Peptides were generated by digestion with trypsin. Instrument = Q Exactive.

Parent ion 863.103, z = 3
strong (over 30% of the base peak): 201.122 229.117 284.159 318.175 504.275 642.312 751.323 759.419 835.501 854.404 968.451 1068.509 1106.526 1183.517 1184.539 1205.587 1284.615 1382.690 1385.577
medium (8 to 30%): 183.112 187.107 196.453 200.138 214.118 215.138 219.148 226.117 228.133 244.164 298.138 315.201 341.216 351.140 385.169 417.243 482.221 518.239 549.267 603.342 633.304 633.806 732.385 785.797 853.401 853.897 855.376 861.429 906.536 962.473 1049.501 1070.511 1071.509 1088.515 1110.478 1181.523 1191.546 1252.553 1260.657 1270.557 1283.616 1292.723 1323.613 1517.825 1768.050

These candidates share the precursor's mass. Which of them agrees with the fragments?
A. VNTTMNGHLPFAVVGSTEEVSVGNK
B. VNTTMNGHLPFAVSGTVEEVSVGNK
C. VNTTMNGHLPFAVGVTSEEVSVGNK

A, namely VNTTMNGHLPFAVVGSTEEVSVGNK.

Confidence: confident
Peak annotations:
b2: 214.118
b3-NH3: 298.138
y3: 318.175
y4: 417.243
y5: 504.275
y6: 603.342
b12-H2O++: 633.304
b12-NH3++: 633.806
b12++: 642.312
y7: 732.385
b8: 855.376
y8: 861.429
y9: 962.473
b9: 968.451
y10: 1049.501
y11-H2O: 1088.515
y11: 1106.526
y12: 1205.587
b12: 1283.616
b13: 1382.690